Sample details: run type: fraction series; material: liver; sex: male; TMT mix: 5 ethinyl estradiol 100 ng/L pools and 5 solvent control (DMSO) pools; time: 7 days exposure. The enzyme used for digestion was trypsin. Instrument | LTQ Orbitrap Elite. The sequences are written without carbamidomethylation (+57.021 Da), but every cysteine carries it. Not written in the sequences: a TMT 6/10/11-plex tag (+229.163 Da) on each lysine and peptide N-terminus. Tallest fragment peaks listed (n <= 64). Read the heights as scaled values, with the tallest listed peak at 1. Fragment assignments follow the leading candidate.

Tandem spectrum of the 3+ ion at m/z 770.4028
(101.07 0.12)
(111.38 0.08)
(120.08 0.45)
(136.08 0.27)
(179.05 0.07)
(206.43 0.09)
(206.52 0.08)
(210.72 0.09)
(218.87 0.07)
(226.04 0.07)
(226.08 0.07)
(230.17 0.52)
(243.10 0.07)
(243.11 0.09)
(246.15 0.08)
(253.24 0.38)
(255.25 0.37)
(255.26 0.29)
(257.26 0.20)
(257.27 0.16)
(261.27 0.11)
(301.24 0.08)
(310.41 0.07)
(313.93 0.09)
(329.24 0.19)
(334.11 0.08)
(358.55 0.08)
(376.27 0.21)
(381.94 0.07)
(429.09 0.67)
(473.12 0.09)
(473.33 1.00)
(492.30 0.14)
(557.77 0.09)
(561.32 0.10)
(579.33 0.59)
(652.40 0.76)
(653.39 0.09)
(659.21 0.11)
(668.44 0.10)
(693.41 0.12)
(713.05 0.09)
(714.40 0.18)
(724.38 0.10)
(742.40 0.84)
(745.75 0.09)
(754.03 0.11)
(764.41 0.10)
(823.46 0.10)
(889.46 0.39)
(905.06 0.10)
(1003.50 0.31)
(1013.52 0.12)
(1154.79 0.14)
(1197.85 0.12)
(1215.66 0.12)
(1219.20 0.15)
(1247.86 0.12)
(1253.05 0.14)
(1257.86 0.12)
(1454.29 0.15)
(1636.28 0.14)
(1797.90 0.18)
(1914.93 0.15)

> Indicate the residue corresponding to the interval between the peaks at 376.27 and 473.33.
A gap of 97.06 fits proline (P), residue mass 97.05.

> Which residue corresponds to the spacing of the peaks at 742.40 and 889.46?
Gap 147.06: phenylalanine (F), residue mass 147.07.

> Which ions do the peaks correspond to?
101.07  Imm-Q
120.08  Imm-F
136.08  Imm-Y
230.17  tag ion
301.24  a1
329.24  b1
376.27  y1
473.33  y2
492.30  b2
561.32  b3-H2O
579.33  b3
693.41  y4
714.40  a4
724.38  b4-H2O
742.40  b4
889.46  b5
1003.50  b6

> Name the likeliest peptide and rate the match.
VYSYFNQNLEEGYPK
ID confidence: 99%

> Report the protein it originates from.
Hemopexin (A0A3Q2CMJ7), residues 113 to 127; the same sequence is also encoded elsewhere (other genes: 1).